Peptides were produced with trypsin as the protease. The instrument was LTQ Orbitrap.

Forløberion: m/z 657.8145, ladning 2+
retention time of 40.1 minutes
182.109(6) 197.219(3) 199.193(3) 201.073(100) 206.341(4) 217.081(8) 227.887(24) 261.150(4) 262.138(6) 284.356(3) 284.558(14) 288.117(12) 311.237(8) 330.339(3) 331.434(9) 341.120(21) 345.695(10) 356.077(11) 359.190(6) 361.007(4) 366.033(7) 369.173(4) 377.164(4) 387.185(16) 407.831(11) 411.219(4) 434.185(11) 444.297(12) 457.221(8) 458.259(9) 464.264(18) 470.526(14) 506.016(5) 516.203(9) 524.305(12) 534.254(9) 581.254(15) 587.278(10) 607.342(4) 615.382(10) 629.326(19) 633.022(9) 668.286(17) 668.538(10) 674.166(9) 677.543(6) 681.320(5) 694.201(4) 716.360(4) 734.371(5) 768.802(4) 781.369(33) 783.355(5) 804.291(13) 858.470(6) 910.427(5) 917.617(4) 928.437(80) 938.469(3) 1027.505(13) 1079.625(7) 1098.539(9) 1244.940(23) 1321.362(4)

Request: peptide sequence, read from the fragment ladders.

Given a precursor m/z of 657.8145 and a charge of 2+, the neutral mass equals 1313.614 Da.

Series: y; read from: C-terminus; start: water plus a proton (19.018):
y2 262.138: +243.120 = a gap consistent with D + K, or G + W, or R + S
y3 377.164: +115.026 = D
y4 434.185: +57.021 = G
y5 581.254: +147.069 = F
y6 668.286: +87.032 = S
y7 781.369: +113.083 = L/I
y8 928.437: +147.068 = F
y9 1027.505: +99.068 = V
y10 1098.539: +71.034 = A
Beyond the last y ion, up to the whole peptide (MH+): 216.08 = a gap consistent with C + L/I, or D + T, or E + S

From the N-terminus, the b series, with one proton (1.007) as its origin:
b2 217.081: +216.074 = a gap consistent with C + L/I, or D + T, or E + S
b3 288.117: +71.036 = A
b4 387.185: +99.068 = V
b5 534.254: +147.069 = F
b7 734.371: +200.117 = a gap consistent with L/I + S, or T + V

That gives (216.074 Da)AVFLSFGD(243.120 Da); these steps do not settle the rest. Each L may be isoleucine.

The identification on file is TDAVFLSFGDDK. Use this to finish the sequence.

216.074 = TD (calculated 216.075)
243.120 = DK (calculated 243.122)
The whole peptide comes to 1313.614 Da, against 1313.614 measured.

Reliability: 99%
Peak identities: 217.081 [b2], 262.138 [y2], 288.117 [b3], 359.190 [a4], 369.173 [b4-H2O], 377.164 [y3], 387.185 [b4], 434.185 [y4], 534.254 [b5], 581.254 [y5], 629.326 [b6-H2O], 668.286 [y6], 716.360 [b7-H2O], 734.371 [b7], 781.369 [y7], 910.427 [y8-H2O], 928.437 [y8], 1027.505 [y9], 1098.539 [y10]